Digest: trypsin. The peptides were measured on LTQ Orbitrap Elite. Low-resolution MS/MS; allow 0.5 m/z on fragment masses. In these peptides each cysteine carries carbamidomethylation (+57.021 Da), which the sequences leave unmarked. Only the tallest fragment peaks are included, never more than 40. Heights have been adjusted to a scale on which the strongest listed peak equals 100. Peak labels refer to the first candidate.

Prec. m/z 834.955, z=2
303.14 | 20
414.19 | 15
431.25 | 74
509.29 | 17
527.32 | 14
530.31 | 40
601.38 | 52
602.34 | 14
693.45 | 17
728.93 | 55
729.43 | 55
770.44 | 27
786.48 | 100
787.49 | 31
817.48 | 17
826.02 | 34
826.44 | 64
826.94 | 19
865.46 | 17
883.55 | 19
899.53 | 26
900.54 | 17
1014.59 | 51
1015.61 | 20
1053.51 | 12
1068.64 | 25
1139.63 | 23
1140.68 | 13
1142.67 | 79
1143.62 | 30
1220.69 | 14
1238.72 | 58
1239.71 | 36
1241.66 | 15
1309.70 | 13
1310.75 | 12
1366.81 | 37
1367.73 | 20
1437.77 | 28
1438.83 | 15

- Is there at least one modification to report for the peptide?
  No, nothing to report.

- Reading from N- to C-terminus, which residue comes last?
  Arginine (R).

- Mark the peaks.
  786.48 [y8] | 1142.67 [y11] | 431.25 [y4] | 826.44 [parent-H2O++] | 1238.72 [b13] | 728.93 [y15++] | 729.43 [y7] | 601.38 [y6] | 1014.59 [y10] | 530.31 [y5] | 1366.81 [b14] | 1239.71 [b13 M+1] | 787.49 [y8 M+1] | 1143.62 [y11 M+1] | 1437.77 [b15] | 770.44 [b8] | 899.53 [y9] | 1068.64 [b11] | 1139.63 [b12] | 303.14 [y3] | 1015.61 [y10 M+1] | 883.55 [b9] | 865.46 [b9-H2O] | 693.45 [y14++] | 509.29 [b6-H2O] | 900.54 [y9 M+1] | 1241.66 [y12] | 414.19 [y4-NH3] | 1438.83 [b15 M+1] | 602.34 [y6 M+1] | 1220.69 [b13-H2O] | 527.32 [b6] | 1140.68 [b12 M+1]

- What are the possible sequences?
  VIAGSVQDLGQAVQAGR
Assignment confidence: almost certain

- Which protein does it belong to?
  Transcriptional regulator (BAE27_15010, A0A1E7YIX6), residues 274 to 290.